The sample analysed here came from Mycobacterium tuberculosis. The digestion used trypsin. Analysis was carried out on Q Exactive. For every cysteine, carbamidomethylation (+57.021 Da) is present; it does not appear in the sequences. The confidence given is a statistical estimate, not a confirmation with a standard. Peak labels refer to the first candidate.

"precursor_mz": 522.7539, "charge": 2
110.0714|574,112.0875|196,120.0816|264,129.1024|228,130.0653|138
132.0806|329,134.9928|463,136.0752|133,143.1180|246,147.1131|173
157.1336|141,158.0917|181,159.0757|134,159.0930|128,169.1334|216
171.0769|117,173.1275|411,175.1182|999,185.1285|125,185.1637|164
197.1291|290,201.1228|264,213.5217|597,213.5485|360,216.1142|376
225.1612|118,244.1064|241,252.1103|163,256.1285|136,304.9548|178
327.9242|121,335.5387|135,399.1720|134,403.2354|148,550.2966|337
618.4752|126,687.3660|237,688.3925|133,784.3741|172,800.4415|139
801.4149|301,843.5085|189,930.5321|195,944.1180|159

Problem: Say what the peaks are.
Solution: 175.1182 -> y1, 403.2354 -> y3, 550.2966 -> y4, 687.3660 -> y5, 801.4149 -> y6, 244.1064 -> b2, 158.0917 -> y1-NH3, 784.3741 -> y6-NH3, 216.1142 -> a2, 110.0714 -> imm. H, 112.0875 -> imm. R-NH3, 120.0816 -> imm. F, 159.0930 -> imm. W

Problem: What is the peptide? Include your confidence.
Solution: GWNHFLDR
Reliability: 99%
Also possible: none